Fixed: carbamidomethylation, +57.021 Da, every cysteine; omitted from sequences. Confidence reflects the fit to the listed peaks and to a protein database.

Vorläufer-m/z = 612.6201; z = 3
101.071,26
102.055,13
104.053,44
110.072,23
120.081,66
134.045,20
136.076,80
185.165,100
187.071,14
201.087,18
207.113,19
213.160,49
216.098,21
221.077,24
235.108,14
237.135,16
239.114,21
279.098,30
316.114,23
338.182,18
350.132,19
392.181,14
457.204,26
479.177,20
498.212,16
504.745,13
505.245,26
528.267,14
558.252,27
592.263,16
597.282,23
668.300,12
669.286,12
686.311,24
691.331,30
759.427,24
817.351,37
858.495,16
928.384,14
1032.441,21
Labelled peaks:
| m/z | ion |
|---|---|
| 134.045 | y1 |
| 221.077 | y2 |
| 457.204 | y4 |
| 558.252 | y5 |
| 686.311 | y6 |
| 817.351 | y7 |
| 1032.441 | y9 |
| 213.160 | b2 |
| 691.331 | b6 |
| 668.300 | y6-H2O |
| 669.286 | y6-NH3 |
| 928.384 | y8-NH3 |
| 185.165 | a2 |
| 187.071 | internal DA |
| 201.087 | internal AE |
| 216.098 | internal SQ |
| 237.135 | internal HV |
| 239.114 | internal TH |
| 279.098 | internal YD |
| 316.114 | internal DAE |
| 338.182 | internal THV |
| 350.132 | internal YDA |
| 392.181 | internal LYD |
| 479.177 | internal YDAE |
| 498.212 | internal MQTH |
| 101.071 | Q immonium |
| 102.055 | E immonium |
| 104.053 | M immonium |
| 110.072 | H immonium |
| 136.076 | Y immonium |
Assignment: VLYDAELSQMQTHVSD
Match confidence: very strong
Mods: none
Molecular formula: C78H122N20O29S
Calculated monoisotopic mass: 1834.8407 Da
Mass error: -1.2 ppm
Intensity explained: 78%
From protein: Keratin, type II cytoskeletal 4 (KRT4, P19013)
Location: 274-289
Protein's organism: Homo sapiens
Observed mass: 1834.838 Da
Order not shown by the fragments: V1-L2, Y3-E6, S8-Q9, H13-V14

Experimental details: Taxonomy: Homo sapiens. Sample details: material: saliva; clinical group: healthy; fraction: 6. Fragmentation by HCD.